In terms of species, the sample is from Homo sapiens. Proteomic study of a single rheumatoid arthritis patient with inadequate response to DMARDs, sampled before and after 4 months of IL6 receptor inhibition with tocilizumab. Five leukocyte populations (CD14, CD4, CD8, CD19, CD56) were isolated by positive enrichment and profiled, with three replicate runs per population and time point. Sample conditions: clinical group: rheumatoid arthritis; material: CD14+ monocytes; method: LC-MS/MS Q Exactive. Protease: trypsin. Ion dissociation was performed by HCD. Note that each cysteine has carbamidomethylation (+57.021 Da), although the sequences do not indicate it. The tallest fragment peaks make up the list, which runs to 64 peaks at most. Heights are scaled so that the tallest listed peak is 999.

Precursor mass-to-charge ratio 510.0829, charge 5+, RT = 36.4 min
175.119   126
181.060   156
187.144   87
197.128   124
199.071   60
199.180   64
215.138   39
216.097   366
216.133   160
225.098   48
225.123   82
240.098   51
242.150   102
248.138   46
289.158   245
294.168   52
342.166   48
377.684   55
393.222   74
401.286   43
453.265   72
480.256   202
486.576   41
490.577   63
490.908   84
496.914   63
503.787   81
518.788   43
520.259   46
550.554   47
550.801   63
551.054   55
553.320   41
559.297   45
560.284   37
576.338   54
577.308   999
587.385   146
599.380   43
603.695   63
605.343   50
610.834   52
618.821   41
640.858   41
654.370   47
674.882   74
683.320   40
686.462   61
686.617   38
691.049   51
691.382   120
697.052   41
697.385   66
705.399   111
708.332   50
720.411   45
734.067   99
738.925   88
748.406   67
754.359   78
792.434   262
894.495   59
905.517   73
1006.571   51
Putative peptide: SQLQQFSHIKKDVTLSKPSFAR via the M+1 peak (prob. 90%)
Modifications: none | Calculated monoisotopic mass: 2544.3813 Da | Explained intensity: 64% | Bond coverage: 17 of 21 | Species: Homo sapiens | Measured neutral mass: 2545.378 Da (M+1 peak)
Fragment annotation: 577.308 [y5], 216.097 [b2], 792.434 [y7], 289.158 [y5(2+)], 480.256 [y4], 216.133 [SK internal], 175.119 [y1], 197.128 [TL-H2O internal], 705.399 [y6], 242.150 [QL internal], 738.925 [y13(2+)], 187.144 [TL-CO internal], 503.787 [y9(2+)], 393.222 [y3], 674.882 [y12(2+)], 905.517 [y8], 453.265 [y8(2+)], 697.385 [y18(3+) iso1], 199.071 [b2-NH3], 576.338 [y15(3+)], 610.834 [y11(2+)], 1006.571 [y9], 605.343 [y16(3+)], 225.098 [SH internal], 654.370 [y17(3+)], 559.297 [y5-H2O], 553.320 [y10(2+)], 697.052 [y18(3+)], 215.138 [TL internal], 560.284 [y5-NH3]